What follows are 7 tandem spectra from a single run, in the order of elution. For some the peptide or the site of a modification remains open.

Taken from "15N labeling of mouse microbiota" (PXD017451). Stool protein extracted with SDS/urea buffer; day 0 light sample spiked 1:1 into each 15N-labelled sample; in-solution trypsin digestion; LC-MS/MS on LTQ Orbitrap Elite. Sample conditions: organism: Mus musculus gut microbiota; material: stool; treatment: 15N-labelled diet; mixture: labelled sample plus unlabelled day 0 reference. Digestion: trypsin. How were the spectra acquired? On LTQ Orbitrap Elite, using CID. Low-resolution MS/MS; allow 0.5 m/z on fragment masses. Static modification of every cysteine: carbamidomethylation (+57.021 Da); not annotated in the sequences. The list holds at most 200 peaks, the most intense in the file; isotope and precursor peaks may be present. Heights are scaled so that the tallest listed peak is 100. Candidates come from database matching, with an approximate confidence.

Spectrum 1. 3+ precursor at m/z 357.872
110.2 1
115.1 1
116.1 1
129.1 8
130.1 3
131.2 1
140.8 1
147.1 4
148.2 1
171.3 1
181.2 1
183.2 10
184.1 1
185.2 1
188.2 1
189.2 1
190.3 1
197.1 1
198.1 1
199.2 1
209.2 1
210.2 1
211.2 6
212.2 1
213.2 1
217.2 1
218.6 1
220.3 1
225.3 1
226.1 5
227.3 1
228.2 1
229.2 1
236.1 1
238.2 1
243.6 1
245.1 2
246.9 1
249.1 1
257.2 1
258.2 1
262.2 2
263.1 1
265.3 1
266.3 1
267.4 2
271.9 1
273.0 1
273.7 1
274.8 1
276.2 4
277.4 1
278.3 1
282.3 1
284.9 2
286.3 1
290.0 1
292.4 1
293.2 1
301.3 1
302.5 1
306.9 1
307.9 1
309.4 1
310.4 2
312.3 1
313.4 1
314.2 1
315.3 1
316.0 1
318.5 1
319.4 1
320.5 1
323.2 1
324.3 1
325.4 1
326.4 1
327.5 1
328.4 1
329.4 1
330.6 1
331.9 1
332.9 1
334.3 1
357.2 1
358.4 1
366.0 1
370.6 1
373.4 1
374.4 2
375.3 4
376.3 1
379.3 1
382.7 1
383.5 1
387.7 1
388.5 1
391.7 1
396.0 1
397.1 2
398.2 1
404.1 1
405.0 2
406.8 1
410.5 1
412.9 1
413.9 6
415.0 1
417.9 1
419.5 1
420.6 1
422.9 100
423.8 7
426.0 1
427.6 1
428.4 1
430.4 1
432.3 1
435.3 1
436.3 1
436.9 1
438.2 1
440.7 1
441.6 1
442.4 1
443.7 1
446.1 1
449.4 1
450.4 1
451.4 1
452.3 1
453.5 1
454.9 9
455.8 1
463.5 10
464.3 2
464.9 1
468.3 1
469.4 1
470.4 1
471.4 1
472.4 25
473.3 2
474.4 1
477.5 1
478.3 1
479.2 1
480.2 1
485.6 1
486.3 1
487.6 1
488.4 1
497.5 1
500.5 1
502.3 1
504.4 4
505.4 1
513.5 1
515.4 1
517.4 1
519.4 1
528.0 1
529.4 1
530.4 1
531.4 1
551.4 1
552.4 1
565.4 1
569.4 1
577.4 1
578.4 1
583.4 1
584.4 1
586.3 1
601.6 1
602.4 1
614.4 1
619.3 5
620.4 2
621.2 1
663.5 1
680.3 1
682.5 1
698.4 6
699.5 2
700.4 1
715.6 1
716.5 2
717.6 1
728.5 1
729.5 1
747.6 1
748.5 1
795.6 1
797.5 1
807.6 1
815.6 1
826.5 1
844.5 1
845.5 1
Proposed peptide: KVPKDQ(+0.98)IDK, probability 98%
Fragment annotation: 129.1: y1-H2O, 147.1: y1, 211.2: b2-NH3, 262.2: y2, 284.9: b5(2+), 374.4: y6(2+), 375.3: y3, 376.3: y3 isotope, 413.9: y7-H2O(2+), 422.9: y7(2+), 463.5: b8(2+) or y8-H2O(2+), 472.4: y8(2+), 504.4: y4, 505.4: y4 isotope, 619.3: y5, 620.4: y5 isotope

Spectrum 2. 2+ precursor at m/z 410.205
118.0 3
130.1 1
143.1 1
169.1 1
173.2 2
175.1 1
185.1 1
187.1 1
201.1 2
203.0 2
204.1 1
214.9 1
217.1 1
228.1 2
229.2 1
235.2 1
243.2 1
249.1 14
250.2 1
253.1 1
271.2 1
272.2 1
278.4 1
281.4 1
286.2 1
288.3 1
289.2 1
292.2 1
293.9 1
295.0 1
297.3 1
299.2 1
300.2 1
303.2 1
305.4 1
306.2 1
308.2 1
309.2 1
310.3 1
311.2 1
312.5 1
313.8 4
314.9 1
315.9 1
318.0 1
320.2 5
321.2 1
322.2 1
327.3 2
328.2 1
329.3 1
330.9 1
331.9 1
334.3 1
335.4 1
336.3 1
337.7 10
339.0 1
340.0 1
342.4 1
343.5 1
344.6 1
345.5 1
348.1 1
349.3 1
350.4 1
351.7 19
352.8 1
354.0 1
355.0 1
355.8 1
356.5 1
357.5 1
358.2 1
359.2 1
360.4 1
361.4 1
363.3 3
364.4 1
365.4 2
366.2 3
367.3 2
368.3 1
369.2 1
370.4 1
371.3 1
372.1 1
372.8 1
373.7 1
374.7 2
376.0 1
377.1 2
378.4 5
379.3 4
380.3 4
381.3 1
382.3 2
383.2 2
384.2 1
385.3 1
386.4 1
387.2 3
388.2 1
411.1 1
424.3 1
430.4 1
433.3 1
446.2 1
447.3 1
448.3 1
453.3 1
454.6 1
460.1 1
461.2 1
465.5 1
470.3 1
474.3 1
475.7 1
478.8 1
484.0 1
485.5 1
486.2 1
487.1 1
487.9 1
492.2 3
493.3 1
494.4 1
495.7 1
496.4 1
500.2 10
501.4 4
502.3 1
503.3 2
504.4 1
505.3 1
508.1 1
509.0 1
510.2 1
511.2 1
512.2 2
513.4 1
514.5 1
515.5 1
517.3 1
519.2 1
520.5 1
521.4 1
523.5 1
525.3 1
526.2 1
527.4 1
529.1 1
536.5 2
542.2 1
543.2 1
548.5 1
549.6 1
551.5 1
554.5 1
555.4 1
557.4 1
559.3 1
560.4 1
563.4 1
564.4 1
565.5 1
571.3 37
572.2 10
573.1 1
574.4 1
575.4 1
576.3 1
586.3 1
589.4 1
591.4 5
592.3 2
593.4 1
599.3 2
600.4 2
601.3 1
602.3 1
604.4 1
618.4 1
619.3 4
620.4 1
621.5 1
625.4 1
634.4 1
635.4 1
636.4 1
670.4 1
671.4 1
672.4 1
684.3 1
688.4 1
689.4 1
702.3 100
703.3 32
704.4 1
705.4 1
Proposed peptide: DRDIAMV, probability 98%
Fragment annotation: 118.0: y1, 249.1: y2, 320.2: y3, 351.7: b6(2+), 387.2: b3, 388.2: b3 isotope, 500.2: b4, 501.4: b4 isotope, 571.3: b5, 572.2: b5 isotope, 702.3: b6, 703.3: b6 isotope

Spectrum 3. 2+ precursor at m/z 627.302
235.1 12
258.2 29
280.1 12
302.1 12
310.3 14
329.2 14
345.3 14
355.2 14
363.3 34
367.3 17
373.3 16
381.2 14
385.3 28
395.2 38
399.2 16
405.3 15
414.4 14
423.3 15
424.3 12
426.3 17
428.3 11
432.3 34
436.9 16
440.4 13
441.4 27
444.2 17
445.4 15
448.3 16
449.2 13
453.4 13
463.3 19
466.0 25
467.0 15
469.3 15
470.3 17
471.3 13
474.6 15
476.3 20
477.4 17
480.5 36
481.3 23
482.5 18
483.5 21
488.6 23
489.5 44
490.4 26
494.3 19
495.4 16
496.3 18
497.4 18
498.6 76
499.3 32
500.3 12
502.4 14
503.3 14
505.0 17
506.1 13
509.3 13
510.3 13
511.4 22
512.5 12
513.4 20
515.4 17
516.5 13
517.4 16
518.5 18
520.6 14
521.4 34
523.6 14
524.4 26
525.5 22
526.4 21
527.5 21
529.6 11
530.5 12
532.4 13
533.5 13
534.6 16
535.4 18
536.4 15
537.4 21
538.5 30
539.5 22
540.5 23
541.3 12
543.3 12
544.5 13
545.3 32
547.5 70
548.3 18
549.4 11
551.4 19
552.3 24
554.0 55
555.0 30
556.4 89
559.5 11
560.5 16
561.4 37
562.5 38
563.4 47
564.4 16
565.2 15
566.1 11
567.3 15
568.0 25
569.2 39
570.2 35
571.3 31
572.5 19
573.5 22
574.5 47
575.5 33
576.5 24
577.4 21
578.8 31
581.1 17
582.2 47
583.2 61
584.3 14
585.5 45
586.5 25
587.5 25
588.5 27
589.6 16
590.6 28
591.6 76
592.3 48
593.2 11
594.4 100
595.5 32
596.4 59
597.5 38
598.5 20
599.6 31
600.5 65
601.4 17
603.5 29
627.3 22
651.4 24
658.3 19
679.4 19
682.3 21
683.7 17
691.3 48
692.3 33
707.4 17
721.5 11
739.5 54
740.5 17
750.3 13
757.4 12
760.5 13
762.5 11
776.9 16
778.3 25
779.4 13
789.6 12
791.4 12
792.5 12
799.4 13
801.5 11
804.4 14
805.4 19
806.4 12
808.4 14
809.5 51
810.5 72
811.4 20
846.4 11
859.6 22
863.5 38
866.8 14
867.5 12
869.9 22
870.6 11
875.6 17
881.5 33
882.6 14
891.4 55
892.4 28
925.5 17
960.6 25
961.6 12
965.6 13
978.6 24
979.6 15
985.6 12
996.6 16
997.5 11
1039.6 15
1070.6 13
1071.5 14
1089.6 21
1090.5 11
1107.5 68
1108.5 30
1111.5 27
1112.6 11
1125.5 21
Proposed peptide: no reliable match

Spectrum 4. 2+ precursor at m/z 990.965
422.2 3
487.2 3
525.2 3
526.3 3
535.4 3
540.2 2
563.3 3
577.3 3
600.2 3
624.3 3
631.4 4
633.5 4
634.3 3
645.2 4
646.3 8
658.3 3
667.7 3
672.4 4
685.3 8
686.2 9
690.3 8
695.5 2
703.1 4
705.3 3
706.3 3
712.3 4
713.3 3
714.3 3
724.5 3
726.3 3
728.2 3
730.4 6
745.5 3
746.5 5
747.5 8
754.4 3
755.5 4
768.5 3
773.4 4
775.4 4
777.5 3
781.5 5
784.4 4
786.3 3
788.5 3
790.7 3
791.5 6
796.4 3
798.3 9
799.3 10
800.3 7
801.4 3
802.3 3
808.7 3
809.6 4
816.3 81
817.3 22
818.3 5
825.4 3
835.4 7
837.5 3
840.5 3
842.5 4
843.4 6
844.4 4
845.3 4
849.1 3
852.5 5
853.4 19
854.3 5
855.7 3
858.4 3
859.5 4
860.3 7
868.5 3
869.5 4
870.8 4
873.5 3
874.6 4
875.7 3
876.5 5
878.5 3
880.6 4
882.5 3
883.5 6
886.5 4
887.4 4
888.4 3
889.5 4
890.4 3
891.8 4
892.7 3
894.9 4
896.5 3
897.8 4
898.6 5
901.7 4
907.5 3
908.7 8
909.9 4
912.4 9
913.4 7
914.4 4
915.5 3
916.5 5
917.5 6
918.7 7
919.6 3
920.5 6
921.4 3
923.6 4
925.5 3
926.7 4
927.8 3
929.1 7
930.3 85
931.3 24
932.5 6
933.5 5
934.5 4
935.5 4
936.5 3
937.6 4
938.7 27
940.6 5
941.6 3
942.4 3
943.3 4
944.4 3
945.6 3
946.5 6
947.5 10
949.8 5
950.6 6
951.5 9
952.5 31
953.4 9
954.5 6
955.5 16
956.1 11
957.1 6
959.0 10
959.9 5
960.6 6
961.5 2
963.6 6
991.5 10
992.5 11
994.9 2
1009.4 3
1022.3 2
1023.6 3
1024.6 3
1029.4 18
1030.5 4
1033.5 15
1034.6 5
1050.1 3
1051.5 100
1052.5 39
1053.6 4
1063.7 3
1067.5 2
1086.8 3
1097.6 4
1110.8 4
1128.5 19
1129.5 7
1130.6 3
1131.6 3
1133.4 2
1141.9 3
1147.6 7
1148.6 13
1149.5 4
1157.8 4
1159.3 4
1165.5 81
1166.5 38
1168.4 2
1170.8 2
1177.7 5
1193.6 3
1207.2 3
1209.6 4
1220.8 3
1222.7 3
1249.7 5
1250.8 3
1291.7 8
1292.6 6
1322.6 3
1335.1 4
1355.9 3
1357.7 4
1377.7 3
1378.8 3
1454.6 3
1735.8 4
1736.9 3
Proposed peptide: VPAGTTYYVVNPDNDENL, probability 90%
Fragment annotation: 672.4: b7-H2O, 690.3: b7, 798.3: y7-H2O, 799.3: y7-NH3, 816.3: y7, 817.3: y7 isotope, 835.4: b8-H2O, 853.4: b8, 854.3: b8 isotope, 912.4: y8-H2O, 930.3: y8, 931.3: y8 isotope, 952.5: b9, 953.4: b9 isotope, 1029.4: y9, 1030.5: y9 isotope, 1033.5: b10-H2O, 1034.6: b10-H2O isotope, 1051.5: b10, 1052.5: b10 isotope, 1128.5: y10, 1129.5: y10 isotope, 1148.6: b11-NH3, 1149.5: b11-NH3 isotope, 1165.5: b11, 1166.5: b11 isotope, 1377.7: b13, 1378.8: b13 isotope, 1454.6: y12, 1735.8: b16, 1736.9: b16 isotope

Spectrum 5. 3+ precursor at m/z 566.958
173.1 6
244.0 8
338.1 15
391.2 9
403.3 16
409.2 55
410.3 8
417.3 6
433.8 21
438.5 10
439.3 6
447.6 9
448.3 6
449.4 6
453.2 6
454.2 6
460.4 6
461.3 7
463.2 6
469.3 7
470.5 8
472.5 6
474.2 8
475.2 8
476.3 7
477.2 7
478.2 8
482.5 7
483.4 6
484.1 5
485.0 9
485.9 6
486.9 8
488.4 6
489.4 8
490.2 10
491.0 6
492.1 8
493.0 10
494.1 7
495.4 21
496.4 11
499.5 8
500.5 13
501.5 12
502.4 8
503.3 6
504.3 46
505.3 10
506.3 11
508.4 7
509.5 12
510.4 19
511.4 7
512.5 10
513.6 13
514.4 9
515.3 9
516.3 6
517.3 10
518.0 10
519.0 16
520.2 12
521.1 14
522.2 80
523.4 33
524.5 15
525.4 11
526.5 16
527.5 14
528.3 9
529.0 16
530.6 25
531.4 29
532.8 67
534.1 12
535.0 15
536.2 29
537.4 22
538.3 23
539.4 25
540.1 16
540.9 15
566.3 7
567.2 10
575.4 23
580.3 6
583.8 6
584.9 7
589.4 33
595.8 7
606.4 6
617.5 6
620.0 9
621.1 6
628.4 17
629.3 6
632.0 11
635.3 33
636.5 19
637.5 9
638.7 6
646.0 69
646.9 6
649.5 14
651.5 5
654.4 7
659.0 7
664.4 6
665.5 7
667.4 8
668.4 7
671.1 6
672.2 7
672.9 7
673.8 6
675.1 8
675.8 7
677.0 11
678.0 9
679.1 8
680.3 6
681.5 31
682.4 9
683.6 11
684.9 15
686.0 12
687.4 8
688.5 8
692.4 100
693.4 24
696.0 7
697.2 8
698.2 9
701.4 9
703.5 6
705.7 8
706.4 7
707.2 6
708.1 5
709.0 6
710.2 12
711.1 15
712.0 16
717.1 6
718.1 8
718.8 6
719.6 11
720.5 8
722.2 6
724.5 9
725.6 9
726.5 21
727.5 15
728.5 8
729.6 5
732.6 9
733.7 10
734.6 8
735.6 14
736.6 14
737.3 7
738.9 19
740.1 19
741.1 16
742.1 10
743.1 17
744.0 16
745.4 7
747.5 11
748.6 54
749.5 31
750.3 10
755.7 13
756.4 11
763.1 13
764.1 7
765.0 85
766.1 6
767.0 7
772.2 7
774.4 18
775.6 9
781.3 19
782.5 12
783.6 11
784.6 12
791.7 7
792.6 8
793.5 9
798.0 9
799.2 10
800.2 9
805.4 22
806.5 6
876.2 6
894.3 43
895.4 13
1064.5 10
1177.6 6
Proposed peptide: GLGTDEDAIIGILAYR with a sodium ion in place of a proton (+21.982 Da); the site is not settled, probability 90%
Fragment annotation: 338.1: y2, 391.2: b8(2+) or y3-H2O, 409.2: y3, 410.3: y3 isotope, 495.4: y9(2+) or b10-H2O(2+), 504.3: b10(2+) or y4-H2O, 522.2: y4, 523.4: y4 isotope, 532.8: b11(2+), 589.4: b12(2+), 628.4: y11(2+), 635.3: y5, 646.0: b13(2+), 681.5: b14(2+), 692.4: y6, 693.4: y6 isotope, 710.2: b7, 763.1: b15(2+), 765.0: y14(2+), 781.3: b8, 805.4: y7, 806.5: y7 isotope, 894.3: b9, 895.4: b9 isotope, 1064.5: b11, 1177.6: b12

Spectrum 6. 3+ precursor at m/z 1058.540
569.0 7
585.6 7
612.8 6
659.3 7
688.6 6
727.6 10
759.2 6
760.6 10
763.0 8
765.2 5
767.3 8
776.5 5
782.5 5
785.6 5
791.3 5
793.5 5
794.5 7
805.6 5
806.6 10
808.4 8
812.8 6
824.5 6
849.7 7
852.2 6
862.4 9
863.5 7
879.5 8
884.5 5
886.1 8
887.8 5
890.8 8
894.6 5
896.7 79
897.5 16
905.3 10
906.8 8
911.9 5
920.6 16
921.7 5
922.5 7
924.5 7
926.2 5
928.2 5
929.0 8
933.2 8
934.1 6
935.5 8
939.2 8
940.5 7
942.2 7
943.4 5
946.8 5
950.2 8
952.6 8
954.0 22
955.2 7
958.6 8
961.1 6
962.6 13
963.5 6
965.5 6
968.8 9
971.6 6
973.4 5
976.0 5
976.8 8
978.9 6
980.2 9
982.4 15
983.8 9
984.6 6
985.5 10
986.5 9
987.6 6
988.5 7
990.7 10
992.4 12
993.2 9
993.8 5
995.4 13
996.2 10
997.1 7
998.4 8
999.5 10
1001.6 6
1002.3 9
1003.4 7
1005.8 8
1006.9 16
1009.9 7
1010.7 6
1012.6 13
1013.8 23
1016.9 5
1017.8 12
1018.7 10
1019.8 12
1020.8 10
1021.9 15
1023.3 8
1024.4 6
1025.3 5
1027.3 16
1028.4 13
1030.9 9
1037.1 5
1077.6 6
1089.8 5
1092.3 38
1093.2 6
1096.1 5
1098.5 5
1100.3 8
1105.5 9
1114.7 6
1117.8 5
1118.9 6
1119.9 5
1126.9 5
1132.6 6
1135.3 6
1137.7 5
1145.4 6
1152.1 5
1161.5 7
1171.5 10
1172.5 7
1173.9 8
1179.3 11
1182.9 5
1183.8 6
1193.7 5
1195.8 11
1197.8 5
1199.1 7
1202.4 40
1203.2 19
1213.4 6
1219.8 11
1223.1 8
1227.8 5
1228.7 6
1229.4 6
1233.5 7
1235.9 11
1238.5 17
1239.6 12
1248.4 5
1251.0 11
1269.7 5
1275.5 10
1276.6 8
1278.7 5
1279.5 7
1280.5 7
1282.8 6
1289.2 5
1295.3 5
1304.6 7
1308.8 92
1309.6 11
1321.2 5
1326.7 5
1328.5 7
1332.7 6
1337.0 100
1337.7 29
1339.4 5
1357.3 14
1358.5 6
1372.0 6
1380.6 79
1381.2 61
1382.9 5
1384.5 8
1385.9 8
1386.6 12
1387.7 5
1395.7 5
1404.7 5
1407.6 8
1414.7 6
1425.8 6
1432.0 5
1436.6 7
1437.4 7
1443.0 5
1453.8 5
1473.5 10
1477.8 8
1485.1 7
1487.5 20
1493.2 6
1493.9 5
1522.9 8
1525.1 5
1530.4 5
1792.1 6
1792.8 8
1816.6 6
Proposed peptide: VVTISGPDGYIYDPAGISGEKIDYMLELR selected as M+2, probability 75% or something else, probability 25%
Fragment annotation: 727.6: y12(2+), 808.4: b9-H2O, 824.5: y6, 896.7: y16(2+), 954.0: y17(2+), 1092.3: y19(2+), 1202.4: y21(2+), 1337.0: y24(2+), 1380.6: b13 or y25(2+), 1477.8: b14, 1487.5: y27(2+)

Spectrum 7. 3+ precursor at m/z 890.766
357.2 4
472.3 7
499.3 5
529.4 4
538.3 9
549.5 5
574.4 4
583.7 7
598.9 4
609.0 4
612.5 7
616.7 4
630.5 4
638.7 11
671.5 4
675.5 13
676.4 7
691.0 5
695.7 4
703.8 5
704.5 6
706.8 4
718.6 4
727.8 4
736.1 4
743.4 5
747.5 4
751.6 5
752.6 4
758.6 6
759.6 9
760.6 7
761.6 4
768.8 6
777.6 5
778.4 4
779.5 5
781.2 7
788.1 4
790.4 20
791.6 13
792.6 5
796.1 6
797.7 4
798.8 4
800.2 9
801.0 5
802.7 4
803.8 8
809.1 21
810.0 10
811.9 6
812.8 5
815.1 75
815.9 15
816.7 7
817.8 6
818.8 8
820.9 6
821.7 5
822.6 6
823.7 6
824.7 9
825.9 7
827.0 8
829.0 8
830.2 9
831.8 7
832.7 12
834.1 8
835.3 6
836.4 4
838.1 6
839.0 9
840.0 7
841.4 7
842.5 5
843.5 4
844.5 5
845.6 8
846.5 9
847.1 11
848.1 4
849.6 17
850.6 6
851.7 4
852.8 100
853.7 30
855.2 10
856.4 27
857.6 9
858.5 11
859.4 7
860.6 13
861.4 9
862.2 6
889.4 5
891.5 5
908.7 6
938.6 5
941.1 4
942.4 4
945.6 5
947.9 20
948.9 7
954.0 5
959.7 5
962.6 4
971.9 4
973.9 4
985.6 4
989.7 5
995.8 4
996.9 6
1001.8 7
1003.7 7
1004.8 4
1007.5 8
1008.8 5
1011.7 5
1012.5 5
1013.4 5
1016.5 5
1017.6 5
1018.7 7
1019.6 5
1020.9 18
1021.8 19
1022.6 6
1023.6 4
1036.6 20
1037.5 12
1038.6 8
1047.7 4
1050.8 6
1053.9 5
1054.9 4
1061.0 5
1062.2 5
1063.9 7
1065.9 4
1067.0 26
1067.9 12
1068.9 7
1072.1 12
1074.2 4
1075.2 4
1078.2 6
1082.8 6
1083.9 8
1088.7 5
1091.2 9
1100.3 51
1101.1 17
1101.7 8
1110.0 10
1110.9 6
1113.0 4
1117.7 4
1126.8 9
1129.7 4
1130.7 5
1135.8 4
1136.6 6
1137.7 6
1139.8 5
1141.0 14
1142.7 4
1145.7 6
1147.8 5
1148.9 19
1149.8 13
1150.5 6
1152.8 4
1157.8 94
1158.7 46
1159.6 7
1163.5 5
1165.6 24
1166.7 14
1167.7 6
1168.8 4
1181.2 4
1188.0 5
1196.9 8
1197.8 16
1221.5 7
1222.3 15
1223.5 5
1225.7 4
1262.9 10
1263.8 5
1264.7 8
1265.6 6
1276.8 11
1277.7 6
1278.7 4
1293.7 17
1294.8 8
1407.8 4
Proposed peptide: DLKN(+0.98)GTFTEEQIQEFVDHFIMK, probability 85% or something else, probability 15%
Fragment annotation: 357.2: b3, 472.3: b4, 529.4: b5, 538.3: y4, 675.5: y5, 676.4: y5 isotope, 790.4: y6, 791.6: y6 isotope, 815.1: y20(3+), 832.7: y13(2+), 852.8: y21(3+), 947.9: y15(2+), 1007.5: b9, 1020.9: y16(2+), 1036.6: y8, 1037.5: y8 isotope, 1067.0: b18(2+), 1100.3: y18(2+), 1136.6: b10, 1141.0: b19(2+), 1157.8: y19(2+), 1165.6: y9, 1166.7: y9 isotope, 1262.9: b21(2+), 1264.7: b11, 1265.6: b11 isotope, 1293.7: y10, 1294.8: y10 isotope